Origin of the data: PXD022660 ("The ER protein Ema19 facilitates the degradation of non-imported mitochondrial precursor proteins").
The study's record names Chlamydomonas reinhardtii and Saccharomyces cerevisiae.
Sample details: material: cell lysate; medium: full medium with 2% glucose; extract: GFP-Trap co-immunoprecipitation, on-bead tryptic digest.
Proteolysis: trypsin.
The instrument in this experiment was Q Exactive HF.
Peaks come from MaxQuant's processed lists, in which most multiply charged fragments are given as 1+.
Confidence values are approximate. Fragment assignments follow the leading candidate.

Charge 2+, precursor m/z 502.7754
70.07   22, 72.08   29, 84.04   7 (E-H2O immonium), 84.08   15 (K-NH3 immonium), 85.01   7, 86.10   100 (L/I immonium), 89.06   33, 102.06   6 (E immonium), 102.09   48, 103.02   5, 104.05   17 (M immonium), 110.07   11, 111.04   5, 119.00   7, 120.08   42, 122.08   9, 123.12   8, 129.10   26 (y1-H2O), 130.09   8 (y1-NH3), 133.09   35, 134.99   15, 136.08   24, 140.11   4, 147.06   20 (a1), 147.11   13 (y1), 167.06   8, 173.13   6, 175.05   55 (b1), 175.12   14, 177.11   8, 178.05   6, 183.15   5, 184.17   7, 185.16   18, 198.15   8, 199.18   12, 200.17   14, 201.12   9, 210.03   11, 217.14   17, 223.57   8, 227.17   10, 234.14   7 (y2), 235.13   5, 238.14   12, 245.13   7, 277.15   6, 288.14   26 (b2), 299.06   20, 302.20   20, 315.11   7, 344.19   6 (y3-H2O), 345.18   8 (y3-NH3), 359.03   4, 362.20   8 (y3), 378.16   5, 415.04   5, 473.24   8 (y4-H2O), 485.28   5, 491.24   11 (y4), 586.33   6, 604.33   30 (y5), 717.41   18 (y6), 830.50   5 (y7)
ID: (+43.01)-MLIIEQSK
ID confidence: 90%
Modifications: carbamylation on the N-terminus
Chemical formula: C43H77N11O14S
Monoisotopic mass: 1003.5372 Da
Error: -1.0 ppm
Share of listed intensity explained: 41%
Backbone bonds with an ion: 7 of 7
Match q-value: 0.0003
Neutral mass: 1003.536 Da
Residues the ladder does not order: none